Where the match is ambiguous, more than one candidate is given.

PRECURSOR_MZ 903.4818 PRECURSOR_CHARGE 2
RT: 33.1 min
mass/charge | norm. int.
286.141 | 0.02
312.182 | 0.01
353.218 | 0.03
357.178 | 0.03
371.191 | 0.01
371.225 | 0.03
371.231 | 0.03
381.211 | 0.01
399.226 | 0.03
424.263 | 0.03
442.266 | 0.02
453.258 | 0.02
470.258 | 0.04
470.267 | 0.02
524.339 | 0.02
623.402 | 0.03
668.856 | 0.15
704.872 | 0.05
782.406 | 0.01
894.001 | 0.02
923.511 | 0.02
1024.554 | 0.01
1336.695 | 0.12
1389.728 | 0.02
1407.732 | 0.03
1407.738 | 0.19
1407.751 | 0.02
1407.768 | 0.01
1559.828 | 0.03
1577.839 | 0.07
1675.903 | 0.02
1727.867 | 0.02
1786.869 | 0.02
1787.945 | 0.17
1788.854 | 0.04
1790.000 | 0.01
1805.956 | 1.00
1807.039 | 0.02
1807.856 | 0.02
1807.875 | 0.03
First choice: EVGIAPTNTGQDVVLHR
Match confidence: high, 99%
Mods: none | Theoretical neutral mass: 1804.9432 Da | Mass error: +3.3 ppm | Intensity explained: 69% | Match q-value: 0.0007 | Neutral mass: 1804.949 Da | Cleavage: one end was not made by the enzyme
Annotation: 312.18 y2, 524.34 y4, 623.40 y5, 923.51 y8, 1024.55 y9, 1336.70 y12, 668.86 y12^2, 1407.73 y13, 1577.84 y15, 286.14 b3, 399.23 b4, 470.26 b5, 782.41 b8, 453.26 y8-H2O^2, 1389.73 y13-H2O, 1559.83 y15-H2O, 381.21 b4-H2O, 371.23 a4, 442.27 a5, 1805.96 prec

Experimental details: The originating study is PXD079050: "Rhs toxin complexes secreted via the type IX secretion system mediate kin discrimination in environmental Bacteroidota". This one is from Chryseobacterium nematophagum. Experimental condition: material: culture supernatant (secreted proteins); genotype: wild type; time: overnight culture; extract: TCA precipitation. For digestion, trypsin was used. The mass spectrometer used for acquisition was timsTOF HT.